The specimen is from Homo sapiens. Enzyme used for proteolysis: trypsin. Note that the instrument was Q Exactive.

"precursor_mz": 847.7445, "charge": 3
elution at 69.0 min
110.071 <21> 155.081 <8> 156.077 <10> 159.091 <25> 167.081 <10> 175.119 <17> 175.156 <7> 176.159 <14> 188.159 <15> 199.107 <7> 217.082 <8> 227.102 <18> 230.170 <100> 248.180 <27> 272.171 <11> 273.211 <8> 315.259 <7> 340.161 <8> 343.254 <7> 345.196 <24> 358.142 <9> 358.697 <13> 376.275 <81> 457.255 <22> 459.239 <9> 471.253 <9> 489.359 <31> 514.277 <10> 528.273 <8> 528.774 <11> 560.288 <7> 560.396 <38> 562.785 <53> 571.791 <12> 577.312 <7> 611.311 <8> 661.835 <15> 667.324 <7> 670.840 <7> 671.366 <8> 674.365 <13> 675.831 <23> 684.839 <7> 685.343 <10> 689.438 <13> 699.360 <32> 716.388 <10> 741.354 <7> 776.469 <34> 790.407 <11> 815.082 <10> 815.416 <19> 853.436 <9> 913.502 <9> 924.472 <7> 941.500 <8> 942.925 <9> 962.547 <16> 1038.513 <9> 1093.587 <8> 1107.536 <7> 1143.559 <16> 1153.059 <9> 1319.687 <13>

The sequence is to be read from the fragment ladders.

The neutral mass of the precursor (m/z 847.7445, 3+) is 2540.212 Da.

Here is the y series, read from the C-terminus and starting from water plus a proton (19.018):
y1 376.275: +357.257 = K(+229.16)
y2 489.359: +113.084 = L/I
y3 560.396: +71.037 = A
y4 689.438: +129.042 = E
y5 776.469: +87.031 = S
y6 962.547: +186.078 = W
y7 1093.587: +131.040 = M
y9 1319.687: +226.100 = perhaps E + P (order unknown)
From the last y ion to the intact peptide (MH+): 1221.53 = a stretch that the mass alone does not identify

b series, N-terminal residue first, counted from a proton (1.007):
b1 345.196: +344.189 = D with the terminal +229.16
b2 459.239: +114.043 = N
b3 560.288: +101.049 = T
b4 716.388: +156.100 = R
b ion 941.500: +225.112 = perhaps P + Q (order unknown)

Given the precursor mass, the b ion at 941.500 and the y ion at 1319.687 break bonds that are 281.04 apart: a stretch that the mass alone does not identify

Reading, N- to C-terminus: [TMT6plex]-DNTR<225.112><281.04><226.100>MWSEALK[TMT6plex] (unresolved stretches are given as masses). Mass does not tell L from I, so L stands for either.

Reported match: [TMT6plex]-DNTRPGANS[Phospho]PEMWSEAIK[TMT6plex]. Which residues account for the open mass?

225.112: PGA, 225.111 by calculation
281.04: NS[Phospho], 281.041 by calculation
226.100: PE, 226.095 by calculation
Its calculated mass is 2540.214 Da, and the precursor gives 2540.212.

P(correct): 99%
What each peak is:
| m/z | ion |
|---|---|
| 230.170 | cleaved tag |
| 376.275 | y(1) |
| 562.785 | b(9)-H3PO4^2 |
| 560.396 | y(3) |
| 776.469 | y(5) |
| 699.360 | b(4)-NH3 |
| 489.359 | y(2) |
| 159.091 | imm(W) |
| 345.196 | b(1) |
| 675.831 | b(11)-H3PO4^2 |
| 815.416 | precursor-H3PO4^3 iso1 |
| 227.102 | internal-PE |
| 962.547 | y(6) |
| 1319.687 | y(9) |
| 689.438 | y(4) |
| 358.697 | b(4)^2 |
| 528.774 | b(8)^2 iso1 |
| 815.082 | precursor-H3PO4^3 |
| 716.388 | b(4) |
| 853.436 | b(6)-NH3 |
| 358.142 | internal-PEM |
| 459.239 | b(2) |
| 471.253 | b(7)^2 |
| 1038.513 | b(8)-NH3 |
| 913.502 | a(7) |
| 528.273 | b(8)^2 |
| 155.081 | internal-PG |
| 941.500 | b(7) |
| 217.082 | internal-SE |
| 1093.587 | y(7) |
| 611.311 | b(10)-H3PO4^2 |
| 340.161 | internal-PGAN |
| 199.107 | internal-PE-CO |
| 924.472 | b(7)-NH3 |
| 560.288 | b(3) |
| 741.354 | b(12)-H3PO4^2 |